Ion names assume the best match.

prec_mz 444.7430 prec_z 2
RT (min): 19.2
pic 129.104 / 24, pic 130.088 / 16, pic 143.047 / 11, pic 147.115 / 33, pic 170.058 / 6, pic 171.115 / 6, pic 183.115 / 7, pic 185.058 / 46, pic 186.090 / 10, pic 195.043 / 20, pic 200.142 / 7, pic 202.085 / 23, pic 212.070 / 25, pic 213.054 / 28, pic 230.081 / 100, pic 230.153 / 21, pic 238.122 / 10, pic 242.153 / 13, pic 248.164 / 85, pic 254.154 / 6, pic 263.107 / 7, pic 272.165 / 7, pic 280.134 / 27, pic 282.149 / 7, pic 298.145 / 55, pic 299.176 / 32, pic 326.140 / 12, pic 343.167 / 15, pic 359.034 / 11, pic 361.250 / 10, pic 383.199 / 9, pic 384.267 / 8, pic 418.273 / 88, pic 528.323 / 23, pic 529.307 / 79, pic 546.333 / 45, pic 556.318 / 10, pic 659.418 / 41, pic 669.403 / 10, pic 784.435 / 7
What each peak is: {"y1 +K": 147.115, "y2 +T": 248.164, "y3 +I": 361.250, "y4 +G": 418.273, "y5 +Q": 546.333, "y6 +I": 659.418, "b2 +DN": 230.081, "b3 +I": 343.167, "y1-H2O": 129.104, "y1-NH3": 130.088, "y2-H2O": 230.153, "y5-H2O": 528.323, "y5-NH3": 529.307, "b2-H2O": 212.070, "b2-NH3": 213.054, "b3-NH3": 326.140, "a2": 202.085, "internal GI": 171.115, "internal QG": 186.090, "internal IQ": 242.153, "internal GIT-H2O": 254.154, "internal GIT": 272.165, "internal IQG": 299.176}
Candidate sequences: {"DNIQGITK": "strong"}
Mods: none
Precursor mass error: +0.2 ppm
Matched intensity: 74%
Measured neutral mass: 887.471 Da

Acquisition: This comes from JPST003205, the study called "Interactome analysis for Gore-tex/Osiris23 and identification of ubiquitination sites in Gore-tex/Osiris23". The sample under study is from Drosophila melanogaster. S2 cells transfected with HA- or Flag-tagged Gox; RIPA lysis; immunoprecipitation with antibody magnetic beads; digestion; nanoLC C18 with LTQ-Orbitrap Velos Pro (CID, experiment 1) or Orbitrap Eclipse with Aurora column (HCD, experiments 2-3), data-dependent. Conditions of this sample: strain: Schneider 2 (S2) cells; material: cultured cells; medium: Sf-900II serum-free medium. For digestion, trypsin was used.